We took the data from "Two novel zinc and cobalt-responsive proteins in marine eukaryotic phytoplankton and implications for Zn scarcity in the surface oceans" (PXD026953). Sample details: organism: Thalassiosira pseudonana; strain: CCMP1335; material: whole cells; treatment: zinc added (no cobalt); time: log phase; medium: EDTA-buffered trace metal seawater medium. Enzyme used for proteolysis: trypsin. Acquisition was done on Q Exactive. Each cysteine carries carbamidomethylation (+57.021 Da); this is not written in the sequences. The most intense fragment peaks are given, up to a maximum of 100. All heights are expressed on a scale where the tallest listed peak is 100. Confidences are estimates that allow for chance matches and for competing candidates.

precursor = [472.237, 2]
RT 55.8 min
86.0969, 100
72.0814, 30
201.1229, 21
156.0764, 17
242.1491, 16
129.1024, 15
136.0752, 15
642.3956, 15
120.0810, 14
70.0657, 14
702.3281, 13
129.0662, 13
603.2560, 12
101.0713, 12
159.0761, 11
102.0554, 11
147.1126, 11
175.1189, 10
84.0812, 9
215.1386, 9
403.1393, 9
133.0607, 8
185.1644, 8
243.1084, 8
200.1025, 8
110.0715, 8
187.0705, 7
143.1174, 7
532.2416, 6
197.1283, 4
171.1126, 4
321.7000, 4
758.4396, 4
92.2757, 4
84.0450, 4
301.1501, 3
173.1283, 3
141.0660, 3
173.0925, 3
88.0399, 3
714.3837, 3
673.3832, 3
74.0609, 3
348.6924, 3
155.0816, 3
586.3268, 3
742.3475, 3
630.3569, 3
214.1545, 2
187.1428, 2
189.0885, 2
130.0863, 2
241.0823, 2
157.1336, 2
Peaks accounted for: V immonium = 72.0814 | Q-NH3 immonium = 84.0450 | L/I immonium = 86.0969 | a1 = 101.0713 | H immonium = 110.0715 | internal-AS-H2O = 141.0660 | y1 = 156.0764 | internal-AS = 159.0761 | a2 = 214.1545 | b2 = 242.1491 | y2 = 243.1084 | y6 = 603.2560 | y7 = 702.3281
Candidates, best first:
  QLVMAASSH, 95%
Modified residues: none | Calculated mass: 942.4593 Da | Bond coverage: 4 of 8 | Precursor neutral mass: 942.459 Da | Order taken from the database: Q1-L2, M4-S7